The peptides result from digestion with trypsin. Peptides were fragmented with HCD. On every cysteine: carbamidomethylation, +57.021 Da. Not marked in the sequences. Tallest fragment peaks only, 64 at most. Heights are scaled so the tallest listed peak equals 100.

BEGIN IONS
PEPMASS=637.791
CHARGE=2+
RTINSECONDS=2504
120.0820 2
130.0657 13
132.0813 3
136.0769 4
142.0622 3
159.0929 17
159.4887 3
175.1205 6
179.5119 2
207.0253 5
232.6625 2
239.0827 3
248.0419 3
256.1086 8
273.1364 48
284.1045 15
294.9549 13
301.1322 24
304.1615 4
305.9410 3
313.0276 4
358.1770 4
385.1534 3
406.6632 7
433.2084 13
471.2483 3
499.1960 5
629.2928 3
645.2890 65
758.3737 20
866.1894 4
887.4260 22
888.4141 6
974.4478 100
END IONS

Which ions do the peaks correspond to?
175.1205,y1 +R
304.1615,y2 +E
433.2084,y3 +E
645.2890,y5 +PD
758.3737,y6 +L
887.4260,y7 +E
974.4478,y8 +S
301.1322,b2 +NW
284.1045,b2-NH3
499.1960,b4-H2O
273.1364,a2
159.0929,imm(W)

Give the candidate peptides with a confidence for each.
NWSELPDEER
Chance of being right: 99%

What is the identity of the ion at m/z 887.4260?
The peak at m/z 887.4260 comes from y7, that is, the last 7 residues (ELPDEER), charge 1+.

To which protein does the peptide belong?
Putative transcription factor Ovo-like 1 (OVOL1, O14753), residues 18 to 27.